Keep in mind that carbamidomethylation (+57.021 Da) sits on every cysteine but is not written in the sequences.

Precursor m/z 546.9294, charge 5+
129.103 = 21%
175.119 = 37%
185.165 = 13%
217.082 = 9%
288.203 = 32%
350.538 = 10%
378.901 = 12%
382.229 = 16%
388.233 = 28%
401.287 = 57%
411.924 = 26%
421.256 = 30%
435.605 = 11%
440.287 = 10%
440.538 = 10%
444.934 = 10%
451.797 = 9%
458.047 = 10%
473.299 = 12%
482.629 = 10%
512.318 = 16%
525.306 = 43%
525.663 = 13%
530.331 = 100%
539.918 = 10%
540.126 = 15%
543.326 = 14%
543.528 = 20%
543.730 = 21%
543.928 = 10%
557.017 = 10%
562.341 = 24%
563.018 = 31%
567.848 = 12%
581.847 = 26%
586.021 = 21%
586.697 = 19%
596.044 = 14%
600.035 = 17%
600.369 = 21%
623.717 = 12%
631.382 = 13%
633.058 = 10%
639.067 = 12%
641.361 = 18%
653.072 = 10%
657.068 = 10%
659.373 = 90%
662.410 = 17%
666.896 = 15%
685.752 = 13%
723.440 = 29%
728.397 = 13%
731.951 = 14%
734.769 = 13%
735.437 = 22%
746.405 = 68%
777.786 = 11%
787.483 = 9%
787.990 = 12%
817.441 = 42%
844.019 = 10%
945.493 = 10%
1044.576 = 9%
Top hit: RFERKGFKLVALKLVQASEELLR
ID confidence: confident, 99%
Mods: none | Calculated mass: 2729.6068 Da | Precursor error: +1.4 ppm | Protein: Nucleoside diphosphate kinase 3 (NME3, Q13232) | Position in protein: 44-66 | Taxon: Homo sapiens | Precursor neutral mass: 2729.611 Da | Residues the ladder does not order: R1-G6, F7-K8
Annotation: 175.119 [y1+]; 217.082 [int(SE)]; 288.203 [y2+]; 350.538 [b8+++]; 388.233 [b9+++]; 401.287 [y3+]; 421.256 [b10+++]; 444.934 [b11+++]; 482.629 [b12+++]; 512.318 [y4-H2O+]; 525.306 [b8++]; 530.331 [y4+]; 543.326 [precursor-H2O^5]; 543.528 [precursor-NH3^5]; 543.730 [precursor-NH3^5 isotope]; 543.928 [precursor-NH3^5 2nd isotope]; 563.018 [b14+++]; 581.847 [b9++]; 596.044 [b15+++]; 631.382 [b10++]; 641.361 [y5-H2O+]; 653.072 [y17+++]; 659.373 [y5+]; 662.410 [b17+++]; 666.896 [b11++]; 723.440 [b12++]; 728.397 [y6-H2O+]; 735.437 [y13++]; 746.405 [y6+]; 787.483 [b13++]; 787.990 [b13++ isotope]; 817.441 [y7+]; 945.493 [y8+]; 1044.576 [y9+]

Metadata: Sampled organism(s): Homo sapiens. Digestion enzyme: trypsin. For these spectra the fragmentation method was HCD.